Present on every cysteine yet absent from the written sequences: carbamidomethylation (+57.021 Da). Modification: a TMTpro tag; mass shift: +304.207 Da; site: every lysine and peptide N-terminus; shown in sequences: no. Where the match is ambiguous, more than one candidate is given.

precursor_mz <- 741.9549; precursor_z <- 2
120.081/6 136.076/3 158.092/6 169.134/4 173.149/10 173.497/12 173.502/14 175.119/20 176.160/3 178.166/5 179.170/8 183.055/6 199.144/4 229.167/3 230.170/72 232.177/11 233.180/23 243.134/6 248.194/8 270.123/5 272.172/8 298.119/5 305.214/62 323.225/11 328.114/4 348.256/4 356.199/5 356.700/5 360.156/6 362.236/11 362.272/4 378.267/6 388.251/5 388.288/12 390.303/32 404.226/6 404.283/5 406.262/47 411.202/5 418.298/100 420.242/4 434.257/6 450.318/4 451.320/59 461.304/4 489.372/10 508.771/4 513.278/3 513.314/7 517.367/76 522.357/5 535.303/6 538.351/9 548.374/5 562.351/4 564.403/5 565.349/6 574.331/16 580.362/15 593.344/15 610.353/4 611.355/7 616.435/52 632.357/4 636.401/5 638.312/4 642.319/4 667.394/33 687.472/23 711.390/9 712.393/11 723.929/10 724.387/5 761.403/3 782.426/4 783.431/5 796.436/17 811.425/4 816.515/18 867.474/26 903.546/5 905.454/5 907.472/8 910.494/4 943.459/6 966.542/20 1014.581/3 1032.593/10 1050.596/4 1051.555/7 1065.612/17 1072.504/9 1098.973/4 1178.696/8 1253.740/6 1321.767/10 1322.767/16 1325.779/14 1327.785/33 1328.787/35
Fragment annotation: 451.320 y1 +K; 580.362 y2 +E; 667.394 y3 +S; 796.436 y4 +E; 867.474 y5 +A; 966.542 y6 +V; 1065.612 y7 +V; 418.298 b1 +L; 517.367 b2 +V; 616.435 b3 +V; 687.472 b4 +A; 816.515 b5 +E; 903.546 b6 +S; 1032.593 b7 +E; 562.351 y2-H2O; 1014.581 b7-H2O; 390.303 a1; 489.372 a2; 305.214 cleaved tag
Interpretation: LVVAESEK (very high)
PTMs: only the fixed ones
Calculated monoisotopic mass: 1481.8950 Da
Mass error: +0.1 ppm
Intensity explained: 45%
Cleavages seen: 7 of 7
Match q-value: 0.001
Precursor neutral mass: 1481.895 Da

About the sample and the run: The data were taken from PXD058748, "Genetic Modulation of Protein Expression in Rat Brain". This sample is of Rattus norvegicus origin. Sample details: material: whole brain. Protease: trypsin. For these measurements the instrument was Orbitrap Fusion and fragmentation was done by HCD.